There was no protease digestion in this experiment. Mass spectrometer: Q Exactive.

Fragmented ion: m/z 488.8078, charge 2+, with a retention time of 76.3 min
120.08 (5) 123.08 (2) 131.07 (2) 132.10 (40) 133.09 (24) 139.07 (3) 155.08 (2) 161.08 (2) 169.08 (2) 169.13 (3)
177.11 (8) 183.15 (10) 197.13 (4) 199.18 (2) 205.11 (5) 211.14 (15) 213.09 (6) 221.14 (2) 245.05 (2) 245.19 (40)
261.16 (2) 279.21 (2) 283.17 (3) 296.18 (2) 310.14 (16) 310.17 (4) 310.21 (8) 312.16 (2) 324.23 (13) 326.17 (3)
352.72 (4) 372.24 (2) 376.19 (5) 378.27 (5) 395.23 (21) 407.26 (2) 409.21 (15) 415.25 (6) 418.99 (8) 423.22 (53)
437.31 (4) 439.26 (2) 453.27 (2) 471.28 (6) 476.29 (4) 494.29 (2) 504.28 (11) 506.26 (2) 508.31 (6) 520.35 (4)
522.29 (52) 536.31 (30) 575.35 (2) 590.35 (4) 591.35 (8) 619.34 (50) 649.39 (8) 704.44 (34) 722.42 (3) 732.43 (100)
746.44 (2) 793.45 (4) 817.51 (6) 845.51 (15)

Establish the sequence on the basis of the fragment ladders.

The precursor at m/z 488.8078 with charge 2+ has a neutral mass of 975.601 Da.

Beginning at a proton (1.007), read the b ions from the N-terminus:
b2 211.14: +210.13 = a gap that could be L/I + P
b3 310.21: +99.07 = V
b4 407.26: +97.05 = P
b5 522.29: +115.03 = D
b6 619.34: +97.05 = P
b7 732.43: +113.09 = L/I
b8 845.51: +113.08 = L/I
(MH+ - H2O) less the final b ion: 113.09 = L/I

Sequence with mass gaps: [gap 210.13]VPDPLLL. I and L are not distinguished.

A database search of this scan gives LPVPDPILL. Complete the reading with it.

LP accounts for the 210.13 gap (calc. 210.137).
Calculated mass 975.600 Da; observed 975.601 Da.

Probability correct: 0.95
Peak labels:
m/z 132.10: y1
m/z 245.19: y2
m/z 211.14: b2
m/z 310.21: b3
m/z 407.26: b4
m/z 522.29: b5
m/z 619.34: b6
m/z 732.43: b7
m/z 845.51: b8
m/z 437.31: y4-H2O
m/z 649.39: y6-H2O
m/z 504.28: b5-H2O
m/z 183.15: a2
m/z 494.29: a5
m/z 591.35: a6
m/z 704.44: a7
m/z 817.51: a8
m/z 169.13: internal-PV-CO
m/z 197.13: internal-PV
m/z 213.09: internal-PD
m/z 310.14: internal-PDP
m/z 312.16: internal-VPD
m/z 324.23: internal-PIL
m/z 326.17: internal-DPI
m/z 409.21: internal-PVPD
m/z 423.22: internal-PDPI
m/z 439.26: internal-DPIL
m/z 506.26: internal-PVPDP
m/z 536.31: internal-PDPIL